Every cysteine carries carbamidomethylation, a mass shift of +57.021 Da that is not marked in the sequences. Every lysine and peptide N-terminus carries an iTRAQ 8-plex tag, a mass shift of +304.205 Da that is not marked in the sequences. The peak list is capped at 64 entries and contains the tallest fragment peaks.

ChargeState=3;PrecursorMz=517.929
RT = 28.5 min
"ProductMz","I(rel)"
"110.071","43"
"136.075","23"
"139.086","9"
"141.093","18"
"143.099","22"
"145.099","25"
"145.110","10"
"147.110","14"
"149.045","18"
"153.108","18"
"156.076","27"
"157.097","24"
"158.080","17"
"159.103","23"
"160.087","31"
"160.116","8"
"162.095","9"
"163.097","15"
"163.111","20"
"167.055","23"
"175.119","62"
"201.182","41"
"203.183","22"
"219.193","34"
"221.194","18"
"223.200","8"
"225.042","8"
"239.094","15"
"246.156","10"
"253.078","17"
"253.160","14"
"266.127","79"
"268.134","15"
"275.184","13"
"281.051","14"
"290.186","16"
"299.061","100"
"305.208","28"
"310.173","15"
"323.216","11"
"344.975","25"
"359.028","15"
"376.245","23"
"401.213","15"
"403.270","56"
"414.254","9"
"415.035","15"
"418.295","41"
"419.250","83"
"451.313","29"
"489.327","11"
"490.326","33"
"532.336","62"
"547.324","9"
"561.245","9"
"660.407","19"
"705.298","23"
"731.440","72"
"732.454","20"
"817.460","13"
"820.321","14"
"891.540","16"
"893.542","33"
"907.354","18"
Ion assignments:
- 175.119: y1 +R
- 401.213: y3 +PE
- 561.245: y4 +C
- 705.298: y6 +GS
- 820.321: y7 +D
- 907.354: y8 +S
- 418.295: b1 +I
- 532.336: b2 +N
- 732.454: b4 +IS
Best candidate: INISDGSCPER (firm)
Modifications: only the fixed ones
Formula: C56[13C]7H106N19[15N]O23S
Monoisotopic mass: 1550.7666 Da
Matched intensity: 16%
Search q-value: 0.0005
Protein: Putative poly(RC)-binding protein 3 isoform X1 (C7M84_000177, A0A3R7PYJ5)
Neutral mass: 1550.765 Da
Order not shown by the fragments: G6-S7, P9-E10

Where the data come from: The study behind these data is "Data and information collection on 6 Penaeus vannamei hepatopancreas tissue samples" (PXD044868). The sample was taken from Penaeus vannamei. Experimental condition: material: hepatopancreas; treatment: white spot syndrome virus infection; time: 12 h post infection. The protease here was trypsin. Note that the instrument was Q Exactive HF.